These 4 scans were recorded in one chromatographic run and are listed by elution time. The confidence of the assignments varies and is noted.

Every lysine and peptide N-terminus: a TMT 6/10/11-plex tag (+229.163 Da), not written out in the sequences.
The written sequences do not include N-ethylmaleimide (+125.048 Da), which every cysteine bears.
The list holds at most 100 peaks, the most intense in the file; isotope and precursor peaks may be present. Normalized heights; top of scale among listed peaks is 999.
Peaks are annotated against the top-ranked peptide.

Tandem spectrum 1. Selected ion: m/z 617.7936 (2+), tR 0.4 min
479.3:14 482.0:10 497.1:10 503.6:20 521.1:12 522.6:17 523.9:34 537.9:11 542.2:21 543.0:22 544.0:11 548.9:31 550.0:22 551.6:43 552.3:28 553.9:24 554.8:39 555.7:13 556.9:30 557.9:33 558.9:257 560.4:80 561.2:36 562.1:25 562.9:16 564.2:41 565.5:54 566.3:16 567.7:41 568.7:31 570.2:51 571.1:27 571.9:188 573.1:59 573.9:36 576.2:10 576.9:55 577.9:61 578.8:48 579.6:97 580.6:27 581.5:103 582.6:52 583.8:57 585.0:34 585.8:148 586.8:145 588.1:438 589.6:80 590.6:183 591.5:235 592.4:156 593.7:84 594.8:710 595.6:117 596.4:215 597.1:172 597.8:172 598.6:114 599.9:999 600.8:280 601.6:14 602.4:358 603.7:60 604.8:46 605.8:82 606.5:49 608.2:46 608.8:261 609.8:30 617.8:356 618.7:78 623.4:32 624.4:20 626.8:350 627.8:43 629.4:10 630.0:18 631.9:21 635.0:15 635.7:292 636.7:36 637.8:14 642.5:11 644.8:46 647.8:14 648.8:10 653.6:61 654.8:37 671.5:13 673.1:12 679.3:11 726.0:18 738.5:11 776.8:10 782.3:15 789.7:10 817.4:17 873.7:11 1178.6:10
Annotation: no ion series assigned
Peptide call: none found

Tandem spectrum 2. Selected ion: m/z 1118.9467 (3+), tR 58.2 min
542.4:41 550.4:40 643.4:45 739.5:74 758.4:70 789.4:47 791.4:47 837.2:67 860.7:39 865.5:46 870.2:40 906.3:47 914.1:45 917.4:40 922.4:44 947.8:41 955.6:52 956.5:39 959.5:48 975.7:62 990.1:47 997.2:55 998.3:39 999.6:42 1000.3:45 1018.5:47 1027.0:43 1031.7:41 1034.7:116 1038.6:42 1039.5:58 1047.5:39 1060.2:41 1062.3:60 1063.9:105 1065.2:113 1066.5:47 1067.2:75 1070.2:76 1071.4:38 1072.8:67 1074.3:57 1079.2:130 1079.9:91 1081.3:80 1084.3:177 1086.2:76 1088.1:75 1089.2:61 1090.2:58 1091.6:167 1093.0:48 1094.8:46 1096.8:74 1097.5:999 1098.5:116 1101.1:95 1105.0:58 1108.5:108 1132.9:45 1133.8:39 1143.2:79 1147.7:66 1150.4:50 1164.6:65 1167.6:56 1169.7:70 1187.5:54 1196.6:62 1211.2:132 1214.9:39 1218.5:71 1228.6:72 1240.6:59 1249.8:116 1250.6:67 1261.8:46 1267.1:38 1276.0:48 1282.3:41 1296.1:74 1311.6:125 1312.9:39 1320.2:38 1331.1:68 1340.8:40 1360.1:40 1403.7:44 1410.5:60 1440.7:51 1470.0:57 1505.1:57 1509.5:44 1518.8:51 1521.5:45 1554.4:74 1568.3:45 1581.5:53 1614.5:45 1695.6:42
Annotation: no ion series assigned
Peptide call: not identified

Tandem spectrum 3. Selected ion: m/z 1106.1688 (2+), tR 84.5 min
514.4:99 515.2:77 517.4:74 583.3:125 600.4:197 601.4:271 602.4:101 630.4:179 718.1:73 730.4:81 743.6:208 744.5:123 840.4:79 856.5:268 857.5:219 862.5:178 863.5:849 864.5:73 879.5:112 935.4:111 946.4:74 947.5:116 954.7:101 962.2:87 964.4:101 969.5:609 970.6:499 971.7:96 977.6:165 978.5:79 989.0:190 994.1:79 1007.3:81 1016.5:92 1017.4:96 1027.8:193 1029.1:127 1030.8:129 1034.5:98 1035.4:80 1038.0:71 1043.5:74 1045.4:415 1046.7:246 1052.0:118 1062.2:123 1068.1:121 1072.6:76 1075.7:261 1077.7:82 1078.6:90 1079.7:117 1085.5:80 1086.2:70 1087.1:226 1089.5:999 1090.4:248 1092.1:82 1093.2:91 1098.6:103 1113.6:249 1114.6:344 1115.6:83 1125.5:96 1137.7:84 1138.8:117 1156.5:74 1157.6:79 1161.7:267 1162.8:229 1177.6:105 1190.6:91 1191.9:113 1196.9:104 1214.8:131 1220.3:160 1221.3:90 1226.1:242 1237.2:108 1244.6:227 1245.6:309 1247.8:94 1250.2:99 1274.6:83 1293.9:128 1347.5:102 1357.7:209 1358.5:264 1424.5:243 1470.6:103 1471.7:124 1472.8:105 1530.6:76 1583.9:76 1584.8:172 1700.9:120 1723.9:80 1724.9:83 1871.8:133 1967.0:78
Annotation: no ion series assigned
Peptide call: no reliable match

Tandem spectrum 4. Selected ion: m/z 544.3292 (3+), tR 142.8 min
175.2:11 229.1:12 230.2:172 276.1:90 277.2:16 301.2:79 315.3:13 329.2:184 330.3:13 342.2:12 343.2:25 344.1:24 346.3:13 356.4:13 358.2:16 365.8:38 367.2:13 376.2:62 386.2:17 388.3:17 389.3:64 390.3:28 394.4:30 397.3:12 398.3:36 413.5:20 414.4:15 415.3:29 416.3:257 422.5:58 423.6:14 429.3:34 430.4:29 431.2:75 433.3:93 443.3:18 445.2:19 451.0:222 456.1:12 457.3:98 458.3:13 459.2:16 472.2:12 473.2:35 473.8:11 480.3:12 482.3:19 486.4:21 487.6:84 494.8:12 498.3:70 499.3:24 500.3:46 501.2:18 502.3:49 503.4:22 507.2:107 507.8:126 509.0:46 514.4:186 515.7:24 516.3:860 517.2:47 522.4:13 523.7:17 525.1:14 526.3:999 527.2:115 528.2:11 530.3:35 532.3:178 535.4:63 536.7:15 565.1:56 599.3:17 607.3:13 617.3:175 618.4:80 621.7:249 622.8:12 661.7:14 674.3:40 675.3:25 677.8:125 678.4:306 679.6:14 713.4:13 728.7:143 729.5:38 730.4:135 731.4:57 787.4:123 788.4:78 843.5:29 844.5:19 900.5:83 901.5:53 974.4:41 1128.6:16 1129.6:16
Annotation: no ion series assigned
Peptide call: unidentified

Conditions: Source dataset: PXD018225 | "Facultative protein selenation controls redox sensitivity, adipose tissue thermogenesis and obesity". Derived from Mus musculus. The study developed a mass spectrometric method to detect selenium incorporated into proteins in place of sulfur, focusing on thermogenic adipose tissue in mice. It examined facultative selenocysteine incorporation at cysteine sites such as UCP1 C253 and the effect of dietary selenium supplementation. Cleavage enzyme: trypsin. Peptides were fragmented with CID and the spectra were recorded on LTQ Orbitrap Velos. Fragment masses are of low resolution, good to about 0.5 m/z.